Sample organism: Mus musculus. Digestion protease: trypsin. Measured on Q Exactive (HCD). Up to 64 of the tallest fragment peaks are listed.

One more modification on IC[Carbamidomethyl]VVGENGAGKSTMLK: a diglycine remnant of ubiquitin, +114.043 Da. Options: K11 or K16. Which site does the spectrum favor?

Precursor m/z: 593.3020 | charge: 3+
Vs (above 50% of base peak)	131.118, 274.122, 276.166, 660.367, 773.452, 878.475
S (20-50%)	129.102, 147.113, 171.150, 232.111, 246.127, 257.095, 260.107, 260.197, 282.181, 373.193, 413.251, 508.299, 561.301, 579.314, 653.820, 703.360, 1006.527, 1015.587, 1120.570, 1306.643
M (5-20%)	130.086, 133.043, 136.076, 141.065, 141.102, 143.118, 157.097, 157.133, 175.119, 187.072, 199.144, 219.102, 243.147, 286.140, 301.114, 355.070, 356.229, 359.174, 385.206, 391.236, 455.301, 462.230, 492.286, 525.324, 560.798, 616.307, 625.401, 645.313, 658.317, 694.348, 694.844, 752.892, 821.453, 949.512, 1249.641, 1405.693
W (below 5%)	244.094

IC[Carbamidomethyl]VVGENGAGK[GG]STMLK, with K11 as the site. With the modification on K11 there is a fit to y1 at 147.113, y2 at 260.197 and y5 at 579.314; with it on K16 there is not.

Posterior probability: 0.99
Peak annotations:
147.113 → y1
260.197 → y2
391.236 → y3
492.286 → y4
579.314 → y5
821.453 → y6
878.475 → y7
949.512 → y8
1006.527 → y9
1120.570 → y10
560.798 → y10++
1249.641 → y11
1306.643 → y12
653.820 → y12++
1405.693 → y13
703.360 → y13++
752.892 → y14++
274.122 → b2
373.193 → b3
658.317 → b6
694.348 → b13++
129.102 → y1-H2O
130.086 → y1-NH3
561.301 → y5-H2O
616.307 → y11-H2O++
645.313 → y12-NH3++
694.844 → y13-NH3++
246.127 → a2
157.097 → int. VG
171.150 → int. VV-CO
187.072 → int. GE
199.144 → int. VV
232.111 → int. C[Carbamidomethyl]V-CO
244.094 → int. EN
260.107 → int. C[Carbamidomethyl]V
286.140 → int. VGE
301.114 → int. GEN
359.174 → int. C[Carbamidomethyl]VV
385.206 → int. VVGE
133.043 → imm(C(cam))